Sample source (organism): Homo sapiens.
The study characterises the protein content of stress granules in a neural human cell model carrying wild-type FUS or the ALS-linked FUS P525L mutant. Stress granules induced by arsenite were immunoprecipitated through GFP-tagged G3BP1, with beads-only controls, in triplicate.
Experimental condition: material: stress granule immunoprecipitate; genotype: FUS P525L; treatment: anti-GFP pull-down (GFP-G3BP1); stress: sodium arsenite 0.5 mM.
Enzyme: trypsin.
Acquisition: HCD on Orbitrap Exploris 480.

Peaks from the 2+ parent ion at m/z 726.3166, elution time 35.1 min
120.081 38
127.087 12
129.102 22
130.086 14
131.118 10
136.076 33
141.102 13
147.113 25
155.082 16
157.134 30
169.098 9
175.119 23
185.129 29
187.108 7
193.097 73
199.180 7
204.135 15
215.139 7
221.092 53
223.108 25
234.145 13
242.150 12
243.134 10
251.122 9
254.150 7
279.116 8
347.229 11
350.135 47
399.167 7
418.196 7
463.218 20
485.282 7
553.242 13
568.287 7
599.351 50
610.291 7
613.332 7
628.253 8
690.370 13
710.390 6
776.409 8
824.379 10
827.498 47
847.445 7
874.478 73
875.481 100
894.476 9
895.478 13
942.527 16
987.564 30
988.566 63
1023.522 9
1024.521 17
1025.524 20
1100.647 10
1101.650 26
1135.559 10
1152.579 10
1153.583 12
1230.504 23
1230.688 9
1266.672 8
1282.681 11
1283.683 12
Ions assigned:
mz,ion
147.113,y1 +K
204.135,y2 +G
463.218,y5 +SGD
610.291,y6 +F
824.379,y8 +VD
628.253,b5
129.102,y1-H2O
130.086,y1-NH3
187.108,y2-NH3
1230.504,b11-H2O
120.081,Imm-F
Assignment: C[Pyro-carbamidomethyl]LFSHVDFSGDGK [35%]; else something unlisted [65%]
Observed mass: 1450.619 Da